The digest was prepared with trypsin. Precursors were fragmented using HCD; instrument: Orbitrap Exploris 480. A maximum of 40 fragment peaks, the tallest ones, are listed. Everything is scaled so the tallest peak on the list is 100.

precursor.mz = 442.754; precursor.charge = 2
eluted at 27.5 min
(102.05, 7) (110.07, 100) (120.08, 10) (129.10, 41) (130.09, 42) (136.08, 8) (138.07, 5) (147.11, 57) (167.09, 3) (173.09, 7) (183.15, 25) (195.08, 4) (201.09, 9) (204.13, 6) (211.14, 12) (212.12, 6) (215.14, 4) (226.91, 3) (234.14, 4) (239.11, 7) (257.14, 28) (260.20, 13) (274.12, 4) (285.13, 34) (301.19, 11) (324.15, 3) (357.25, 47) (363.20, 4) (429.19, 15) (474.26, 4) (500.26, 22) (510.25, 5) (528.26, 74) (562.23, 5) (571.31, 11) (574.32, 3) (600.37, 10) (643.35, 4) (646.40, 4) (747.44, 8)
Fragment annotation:
110.07 immonium H
147.11 y1
130.09 y1-NH3
129.10 y1-H2O
260.20 y2
239.11 b2
646.40 y5
Rank 1: THILC(+57.02)IK
How sure: less likely
Other contenders: HTILC(+57.02)IK (less likely); AGRNEPLK (less likely)
Neutral mass: 883.493 Da